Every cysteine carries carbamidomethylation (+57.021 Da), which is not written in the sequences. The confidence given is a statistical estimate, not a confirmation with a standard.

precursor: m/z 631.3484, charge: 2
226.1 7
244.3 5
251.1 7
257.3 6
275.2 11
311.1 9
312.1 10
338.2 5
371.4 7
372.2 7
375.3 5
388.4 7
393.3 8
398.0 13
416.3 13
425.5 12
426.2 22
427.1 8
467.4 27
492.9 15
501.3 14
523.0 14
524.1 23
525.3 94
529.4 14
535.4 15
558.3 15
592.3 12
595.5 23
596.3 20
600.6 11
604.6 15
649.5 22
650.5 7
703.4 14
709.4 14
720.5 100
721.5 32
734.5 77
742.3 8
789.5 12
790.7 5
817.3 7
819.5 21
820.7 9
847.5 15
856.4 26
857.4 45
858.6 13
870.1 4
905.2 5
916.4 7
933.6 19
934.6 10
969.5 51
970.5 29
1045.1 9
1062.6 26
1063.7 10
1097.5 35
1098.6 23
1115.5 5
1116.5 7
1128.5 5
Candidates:
1) QAENVANFLKK, probability 99%
Theoretical neutral mass: 1260.6826 Da; Error: -0.3 ppm; Explained intensity: 60%; Bonds covered: 9 of 10; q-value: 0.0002; Organism: Bacillus subtilis
Peak annotations: y2-H2O at 257.3; y2 at 275.2; b3-H2O at 311.1; b3-NH3 at 312.1; y3-NH3 at 371.4; y3 at 388.4; b4-NH3 at 426.2; b4-NH3 13C at 427.1; y8 2+ at 467.4; b5-NH3 at 525.3; y4 at 535.4; b10 2+ or y10-H2O 2+ at 558.3; y5 at 649.5; y5 13C at 650.5; y6-NH3 at 703.4; b7-H2O at 709.4; y6 at 720.5; y6 13C at 721.5; y7 at 819.5; b8-H2O at 856.4; b8-NH3 at 857.4; b8-NH3 13C at 858.6; y8-NH3 at 916.4; y8 at 933.6; y8 13C at 934.6; b9-H2O at 969.5; y9 at 1062.6; y9 13C at 1063.7; b10-H2O at 1097.5; b10 at 1115.5

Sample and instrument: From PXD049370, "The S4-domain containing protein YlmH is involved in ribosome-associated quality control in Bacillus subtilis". Sampled organism(s): Bacillus subtilis subsp. subtilis str. 168. Recorded for this sample: strain: 168; material: cells; medium: LB; extract: anti-FLAG affinity pull-down, in-gel tryptic digest. Protein digestion was performed with trypsin. Recorded on Q Exactive Plus. Expect fragment mass errors of up to 0.5 m/z.